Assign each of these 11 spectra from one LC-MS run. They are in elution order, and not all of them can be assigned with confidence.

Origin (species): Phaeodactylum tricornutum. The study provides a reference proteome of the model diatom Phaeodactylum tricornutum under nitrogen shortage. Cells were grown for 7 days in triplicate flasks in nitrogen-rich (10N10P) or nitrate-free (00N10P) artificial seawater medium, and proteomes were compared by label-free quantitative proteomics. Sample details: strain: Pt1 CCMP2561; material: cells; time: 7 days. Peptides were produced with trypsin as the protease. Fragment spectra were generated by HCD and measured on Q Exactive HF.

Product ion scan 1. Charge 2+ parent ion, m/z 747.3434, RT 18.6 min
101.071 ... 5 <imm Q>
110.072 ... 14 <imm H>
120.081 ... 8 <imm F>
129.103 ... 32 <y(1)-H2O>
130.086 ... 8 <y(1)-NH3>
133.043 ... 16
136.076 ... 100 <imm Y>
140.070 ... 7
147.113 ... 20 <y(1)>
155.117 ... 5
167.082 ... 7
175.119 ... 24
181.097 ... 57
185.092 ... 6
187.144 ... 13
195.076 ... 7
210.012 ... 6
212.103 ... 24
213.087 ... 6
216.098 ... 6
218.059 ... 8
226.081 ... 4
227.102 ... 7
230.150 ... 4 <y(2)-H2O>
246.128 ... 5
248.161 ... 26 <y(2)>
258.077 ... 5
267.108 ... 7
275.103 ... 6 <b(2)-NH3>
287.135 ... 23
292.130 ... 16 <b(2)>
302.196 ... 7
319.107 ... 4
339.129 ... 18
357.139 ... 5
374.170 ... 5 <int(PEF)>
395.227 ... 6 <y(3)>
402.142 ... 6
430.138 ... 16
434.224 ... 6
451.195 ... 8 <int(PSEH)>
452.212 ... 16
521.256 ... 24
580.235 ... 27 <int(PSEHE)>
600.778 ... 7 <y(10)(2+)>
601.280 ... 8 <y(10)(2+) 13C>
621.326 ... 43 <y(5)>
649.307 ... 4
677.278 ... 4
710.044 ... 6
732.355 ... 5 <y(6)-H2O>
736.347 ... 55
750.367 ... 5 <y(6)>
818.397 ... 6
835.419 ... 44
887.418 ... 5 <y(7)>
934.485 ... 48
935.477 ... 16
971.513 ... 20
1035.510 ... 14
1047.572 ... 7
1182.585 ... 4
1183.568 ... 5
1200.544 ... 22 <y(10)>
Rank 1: YQPSEHEPEFTK at M+2
Conf.: 99%
Alternative assignments: n/a
Modifications: none | Backbone bonds with an ion: 7 of 11 | Protein's organism: Phaeodactylum tricornutum | Observed mass: 1492.672 Da (M+2 peak)

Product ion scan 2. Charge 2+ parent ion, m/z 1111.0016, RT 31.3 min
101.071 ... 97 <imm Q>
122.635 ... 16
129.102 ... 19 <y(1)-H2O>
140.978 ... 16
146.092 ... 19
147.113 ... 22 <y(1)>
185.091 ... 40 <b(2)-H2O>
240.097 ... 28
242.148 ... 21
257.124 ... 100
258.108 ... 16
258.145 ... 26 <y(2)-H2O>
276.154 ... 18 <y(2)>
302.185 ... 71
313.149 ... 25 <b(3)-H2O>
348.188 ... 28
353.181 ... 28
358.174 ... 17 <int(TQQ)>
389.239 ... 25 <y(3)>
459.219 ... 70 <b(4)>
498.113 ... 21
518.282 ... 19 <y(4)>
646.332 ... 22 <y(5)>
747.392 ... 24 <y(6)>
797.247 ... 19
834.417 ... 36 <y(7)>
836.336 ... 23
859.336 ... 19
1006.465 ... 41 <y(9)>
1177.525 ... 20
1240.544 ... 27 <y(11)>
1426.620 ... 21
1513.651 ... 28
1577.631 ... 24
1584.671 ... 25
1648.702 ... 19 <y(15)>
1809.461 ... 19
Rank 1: TTQQLASSYSM[+15.9949]GDSTQELEK at M+1
Conf.: 99%
Alternative assignments: n/a
Modifications: oxidation on M11 | Backbone bonds with an ion: 11 of 19 | Protein's organism: Phaeodactylum tricornutum | Observed mass: 2219.989 Da (M+1 peak)

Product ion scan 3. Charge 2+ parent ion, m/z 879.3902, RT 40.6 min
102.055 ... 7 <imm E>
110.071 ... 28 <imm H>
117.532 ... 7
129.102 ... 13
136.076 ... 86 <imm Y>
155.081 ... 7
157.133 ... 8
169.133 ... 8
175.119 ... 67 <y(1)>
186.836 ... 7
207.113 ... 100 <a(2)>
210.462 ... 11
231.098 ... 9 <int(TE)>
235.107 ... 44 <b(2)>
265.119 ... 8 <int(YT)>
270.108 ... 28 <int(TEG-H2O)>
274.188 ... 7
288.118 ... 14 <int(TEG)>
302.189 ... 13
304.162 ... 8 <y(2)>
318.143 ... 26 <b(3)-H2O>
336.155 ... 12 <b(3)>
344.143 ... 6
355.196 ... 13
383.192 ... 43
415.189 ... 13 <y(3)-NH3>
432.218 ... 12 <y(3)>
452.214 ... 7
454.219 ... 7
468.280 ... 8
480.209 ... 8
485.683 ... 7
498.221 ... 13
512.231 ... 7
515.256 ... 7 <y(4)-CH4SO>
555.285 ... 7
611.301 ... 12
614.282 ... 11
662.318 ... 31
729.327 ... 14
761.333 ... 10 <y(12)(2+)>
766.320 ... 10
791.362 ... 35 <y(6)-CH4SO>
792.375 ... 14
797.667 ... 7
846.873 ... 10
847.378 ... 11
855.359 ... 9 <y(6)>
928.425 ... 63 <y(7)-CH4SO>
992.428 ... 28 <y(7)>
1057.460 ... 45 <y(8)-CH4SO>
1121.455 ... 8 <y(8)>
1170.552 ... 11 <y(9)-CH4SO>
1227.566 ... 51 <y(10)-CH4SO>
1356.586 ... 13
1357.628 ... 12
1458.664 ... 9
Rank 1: AYTEGLEHEFM[+15.9949]QER at M+2
Conf.: 99%
Alternative assignments: n/a
Modifications: oxidation on M11 | Backbone bonds with an ion: 8 of 13 | Protein's organism: Phaeodactylum tricornutum | Observed mass: 1756.766 Da (M+2 peak)

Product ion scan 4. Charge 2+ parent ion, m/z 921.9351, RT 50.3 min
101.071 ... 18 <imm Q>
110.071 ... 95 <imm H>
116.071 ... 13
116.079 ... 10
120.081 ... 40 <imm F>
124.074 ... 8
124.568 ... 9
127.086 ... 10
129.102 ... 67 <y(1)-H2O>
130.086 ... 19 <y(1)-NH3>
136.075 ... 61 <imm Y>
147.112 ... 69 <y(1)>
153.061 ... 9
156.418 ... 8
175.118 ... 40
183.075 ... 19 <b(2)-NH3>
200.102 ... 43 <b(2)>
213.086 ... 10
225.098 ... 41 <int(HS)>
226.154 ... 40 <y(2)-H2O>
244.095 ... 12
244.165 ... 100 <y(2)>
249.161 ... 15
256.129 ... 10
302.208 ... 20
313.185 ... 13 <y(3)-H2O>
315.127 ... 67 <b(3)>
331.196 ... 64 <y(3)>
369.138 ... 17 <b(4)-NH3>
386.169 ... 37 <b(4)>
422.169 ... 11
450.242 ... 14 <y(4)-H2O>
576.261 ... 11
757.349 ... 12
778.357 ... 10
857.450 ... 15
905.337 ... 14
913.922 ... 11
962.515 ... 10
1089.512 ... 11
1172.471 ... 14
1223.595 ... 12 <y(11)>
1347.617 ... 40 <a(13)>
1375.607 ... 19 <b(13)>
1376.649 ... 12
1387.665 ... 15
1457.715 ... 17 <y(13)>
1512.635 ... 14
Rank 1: AQDAAYFDTLGTVHSPK and a sodium ion in place of a proton (+21.982 Da), position not fixed by the fragments
Conf.: 90%
Alternative assignments: n/a
Observed mass: 1841.856 Da

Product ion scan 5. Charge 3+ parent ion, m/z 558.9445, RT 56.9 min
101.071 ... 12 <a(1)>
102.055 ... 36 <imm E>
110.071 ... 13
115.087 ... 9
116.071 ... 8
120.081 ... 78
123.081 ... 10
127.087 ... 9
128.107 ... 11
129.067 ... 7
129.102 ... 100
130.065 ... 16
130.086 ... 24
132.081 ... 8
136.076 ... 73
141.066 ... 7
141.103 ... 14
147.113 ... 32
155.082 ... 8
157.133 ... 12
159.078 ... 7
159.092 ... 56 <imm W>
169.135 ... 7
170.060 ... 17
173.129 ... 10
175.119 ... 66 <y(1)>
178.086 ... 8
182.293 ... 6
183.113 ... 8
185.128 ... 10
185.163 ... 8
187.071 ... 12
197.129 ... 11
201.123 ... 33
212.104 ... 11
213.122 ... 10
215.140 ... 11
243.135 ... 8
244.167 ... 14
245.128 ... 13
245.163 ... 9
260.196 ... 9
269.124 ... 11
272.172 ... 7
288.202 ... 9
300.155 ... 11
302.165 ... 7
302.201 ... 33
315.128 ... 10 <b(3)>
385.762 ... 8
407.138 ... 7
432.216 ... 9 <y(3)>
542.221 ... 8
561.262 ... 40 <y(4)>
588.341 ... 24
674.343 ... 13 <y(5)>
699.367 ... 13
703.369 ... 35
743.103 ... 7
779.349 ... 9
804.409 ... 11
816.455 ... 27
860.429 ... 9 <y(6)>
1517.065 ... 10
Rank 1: QGEELKEWIEEQR at M+1
Conf.: 99%
Alternative assignments: n/a
Modifications: none | Backbone bonds with an ion: 6 of 12 | Protein's organism: Phaeodactylum tricornutum | Observed mass: 1673.812 Da (M+1 peak)

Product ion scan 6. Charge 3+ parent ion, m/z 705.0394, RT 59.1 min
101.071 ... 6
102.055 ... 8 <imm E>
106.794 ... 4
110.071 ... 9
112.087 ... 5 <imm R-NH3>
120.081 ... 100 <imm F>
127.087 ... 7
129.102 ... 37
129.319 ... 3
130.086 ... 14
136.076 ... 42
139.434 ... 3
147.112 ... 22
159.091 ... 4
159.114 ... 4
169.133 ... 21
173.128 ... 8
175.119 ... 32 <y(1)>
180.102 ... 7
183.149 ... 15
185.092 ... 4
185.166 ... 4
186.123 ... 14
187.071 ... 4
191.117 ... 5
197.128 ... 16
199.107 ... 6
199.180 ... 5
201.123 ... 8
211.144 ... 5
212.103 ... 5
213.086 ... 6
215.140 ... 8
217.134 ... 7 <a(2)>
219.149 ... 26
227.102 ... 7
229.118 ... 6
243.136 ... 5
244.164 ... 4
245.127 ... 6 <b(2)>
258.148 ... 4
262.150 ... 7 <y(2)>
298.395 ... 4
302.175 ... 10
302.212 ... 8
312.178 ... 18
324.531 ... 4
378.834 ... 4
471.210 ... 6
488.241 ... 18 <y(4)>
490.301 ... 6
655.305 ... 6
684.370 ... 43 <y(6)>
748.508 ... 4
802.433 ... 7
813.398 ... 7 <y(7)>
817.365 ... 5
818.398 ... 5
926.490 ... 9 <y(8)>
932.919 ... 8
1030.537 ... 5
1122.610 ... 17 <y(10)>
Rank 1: FPIADSTKEPVLEPVPESR at M+2
Conf.: 90%
Alternative assignments: n/a
Modifications: none | Backbone bonds with an ion: 8 of 18 | Protein's organism: Phaeodactylum tricornutum | Observed mass: 2112.096 Da (M+2 peak)

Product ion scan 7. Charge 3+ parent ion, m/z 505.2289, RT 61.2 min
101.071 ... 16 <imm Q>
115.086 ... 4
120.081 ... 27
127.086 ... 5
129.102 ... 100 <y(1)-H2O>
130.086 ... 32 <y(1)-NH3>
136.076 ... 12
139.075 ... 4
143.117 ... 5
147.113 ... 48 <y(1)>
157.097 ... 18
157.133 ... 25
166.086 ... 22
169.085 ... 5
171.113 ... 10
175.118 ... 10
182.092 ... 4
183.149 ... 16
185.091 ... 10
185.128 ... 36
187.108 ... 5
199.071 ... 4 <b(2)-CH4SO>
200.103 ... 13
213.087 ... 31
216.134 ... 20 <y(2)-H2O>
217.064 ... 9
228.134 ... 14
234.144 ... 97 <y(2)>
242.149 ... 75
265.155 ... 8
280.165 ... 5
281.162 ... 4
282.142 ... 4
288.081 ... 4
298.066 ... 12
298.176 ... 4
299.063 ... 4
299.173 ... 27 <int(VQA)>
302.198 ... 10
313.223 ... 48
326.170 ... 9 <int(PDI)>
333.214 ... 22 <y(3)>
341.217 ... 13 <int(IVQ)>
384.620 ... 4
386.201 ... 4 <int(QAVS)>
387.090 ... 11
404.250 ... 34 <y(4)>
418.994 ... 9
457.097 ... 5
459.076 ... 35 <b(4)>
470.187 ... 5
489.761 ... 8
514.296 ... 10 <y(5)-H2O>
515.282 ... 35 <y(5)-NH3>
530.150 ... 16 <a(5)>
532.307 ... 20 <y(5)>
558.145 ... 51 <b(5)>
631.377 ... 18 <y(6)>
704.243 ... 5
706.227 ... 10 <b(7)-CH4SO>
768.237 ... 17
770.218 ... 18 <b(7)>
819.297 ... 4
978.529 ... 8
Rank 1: M[+15.9949]DGDVPDIVQAVSK plus an aluminium ion in place of three protons (+23.958 Da), site not determined
Conf.: 90%
Alternative assignments: n/a
Protein's organism: Phaeodactylum tricornutum | Observed mass: 1512.665 Da

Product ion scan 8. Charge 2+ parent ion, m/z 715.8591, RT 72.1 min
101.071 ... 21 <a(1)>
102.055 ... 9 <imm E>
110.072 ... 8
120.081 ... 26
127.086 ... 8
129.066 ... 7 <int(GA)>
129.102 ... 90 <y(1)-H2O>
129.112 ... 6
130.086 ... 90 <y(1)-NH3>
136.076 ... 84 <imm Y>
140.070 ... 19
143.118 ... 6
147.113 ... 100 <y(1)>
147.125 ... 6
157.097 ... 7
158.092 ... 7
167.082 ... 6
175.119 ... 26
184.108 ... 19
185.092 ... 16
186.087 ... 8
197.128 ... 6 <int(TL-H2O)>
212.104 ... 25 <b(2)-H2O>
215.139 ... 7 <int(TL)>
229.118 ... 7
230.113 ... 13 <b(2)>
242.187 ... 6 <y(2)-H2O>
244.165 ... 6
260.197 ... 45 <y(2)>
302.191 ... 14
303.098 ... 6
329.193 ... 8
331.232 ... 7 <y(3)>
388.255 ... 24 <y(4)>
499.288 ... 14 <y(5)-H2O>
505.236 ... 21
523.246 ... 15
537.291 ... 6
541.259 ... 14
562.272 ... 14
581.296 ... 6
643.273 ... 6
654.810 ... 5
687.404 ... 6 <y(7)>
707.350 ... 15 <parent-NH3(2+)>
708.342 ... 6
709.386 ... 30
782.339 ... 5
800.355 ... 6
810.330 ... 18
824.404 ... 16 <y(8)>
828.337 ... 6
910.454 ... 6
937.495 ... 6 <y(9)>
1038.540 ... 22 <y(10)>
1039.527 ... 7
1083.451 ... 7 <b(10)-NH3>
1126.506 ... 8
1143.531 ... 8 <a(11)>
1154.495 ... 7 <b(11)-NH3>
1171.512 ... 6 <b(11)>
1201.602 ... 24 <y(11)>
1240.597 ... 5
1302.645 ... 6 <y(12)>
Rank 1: QTYTLDGIEGALK + a sodium ion in place of a proton (+21.982 Da) (site open)
Conf.: 90%
Alternative assignments: n/a
Observed mass: 1429.704 Da

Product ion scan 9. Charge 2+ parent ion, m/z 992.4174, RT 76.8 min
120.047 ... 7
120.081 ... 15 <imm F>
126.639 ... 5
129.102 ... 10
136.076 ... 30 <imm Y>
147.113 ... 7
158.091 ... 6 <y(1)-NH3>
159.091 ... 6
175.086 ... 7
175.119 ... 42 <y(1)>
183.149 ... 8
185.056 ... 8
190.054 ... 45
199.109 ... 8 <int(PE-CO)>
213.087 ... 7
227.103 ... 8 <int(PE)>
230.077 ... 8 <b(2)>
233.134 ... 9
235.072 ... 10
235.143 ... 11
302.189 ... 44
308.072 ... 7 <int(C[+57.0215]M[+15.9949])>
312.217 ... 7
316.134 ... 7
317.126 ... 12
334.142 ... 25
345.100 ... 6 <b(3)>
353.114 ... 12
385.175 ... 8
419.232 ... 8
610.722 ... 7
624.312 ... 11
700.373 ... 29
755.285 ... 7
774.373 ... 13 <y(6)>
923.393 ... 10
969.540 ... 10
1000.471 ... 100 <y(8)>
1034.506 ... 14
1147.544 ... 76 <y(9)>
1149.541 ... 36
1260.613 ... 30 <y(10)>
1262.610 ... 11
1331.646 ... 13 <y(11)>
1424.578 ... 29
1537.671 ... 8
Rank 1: DNDC[+57.0215]M[+15.9949]AIFPETTSFYR at M+1
Conf.: 99%
Alternative assignments: n/a
Modifications: carbamidomethylation on C4 and oxidation on M5 | Backbone bonds with an ion: 8 of 15 | Protein's organism: Phaeodactylum tricornutum | Observed mass: 1982.820 Da (M+1 peak)

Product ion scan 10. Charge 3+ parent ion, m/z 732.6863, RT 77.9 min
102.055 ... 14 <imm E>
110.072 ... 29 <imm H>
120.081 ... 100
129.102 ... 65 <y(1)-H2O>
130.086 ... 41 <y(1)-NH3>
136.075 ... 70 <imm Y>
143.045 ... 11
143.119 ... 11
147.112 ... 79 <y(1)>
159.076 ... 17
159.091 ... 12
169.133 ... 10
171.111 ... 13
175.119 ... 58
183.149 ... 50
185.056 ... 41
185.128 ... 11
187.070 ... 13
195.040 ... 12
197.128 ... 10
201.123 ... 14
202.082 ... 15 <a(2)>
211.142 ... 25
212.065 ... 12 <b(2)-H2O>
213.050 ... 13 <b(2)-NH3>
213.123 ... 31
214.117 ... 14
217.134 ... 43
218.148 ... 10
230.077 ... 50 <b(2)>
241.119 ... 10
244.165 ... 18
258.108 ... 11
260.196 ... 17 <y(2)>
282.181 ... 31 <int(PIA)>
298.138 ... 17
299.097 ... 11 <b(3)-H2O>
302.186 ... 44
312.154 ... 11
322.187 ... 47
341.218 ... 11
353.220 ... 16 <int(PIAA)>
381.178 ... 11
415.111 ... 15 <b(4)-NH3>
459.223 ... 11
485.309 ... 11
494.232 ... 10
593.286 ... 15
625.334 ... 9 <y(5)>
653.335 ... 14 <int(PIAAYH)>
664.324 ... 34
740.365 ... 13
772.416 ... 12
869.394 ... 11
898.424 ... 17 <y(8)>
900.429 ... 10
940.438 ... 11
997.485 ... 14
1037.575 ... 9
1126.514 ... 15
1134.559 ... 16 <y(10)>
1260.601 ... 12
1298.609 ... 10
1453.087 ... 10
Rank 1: DNSDLPIAAYHVSGEYAMIK at M+2
Conf.: 90%
Alternative assignments: n/a
Modifications: none | Backbone bonds with an ion: 6 of 19 | Protein's organism: Phaeodactylum tricornutum | Observed mass: 2195.037 Da (M+2 peak)

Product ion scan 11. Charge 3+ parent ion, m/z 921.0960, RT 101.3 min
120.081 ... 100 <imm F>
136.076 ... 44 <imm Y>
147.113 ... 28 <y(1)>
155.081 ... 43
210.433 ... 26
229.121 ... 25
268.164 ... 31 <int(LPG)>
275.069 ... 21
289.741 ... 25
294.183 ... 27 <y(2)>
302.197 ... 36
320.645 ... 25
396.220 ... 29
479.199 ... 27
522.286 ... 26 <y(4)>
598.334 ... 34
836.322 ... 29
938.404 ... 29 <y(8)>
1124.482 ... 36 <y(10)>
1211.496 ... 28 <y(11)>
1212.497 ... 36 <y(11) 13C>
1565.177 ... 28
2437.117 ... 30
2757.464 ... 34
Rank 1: GGTTGYDM[+15.9949]AVALPGLQSGEEGDDDLFK at M+2
Conf.: 55%
Alternative assignments: anything else 45%
Observed mass: 2760.266 Da (M+2 peak)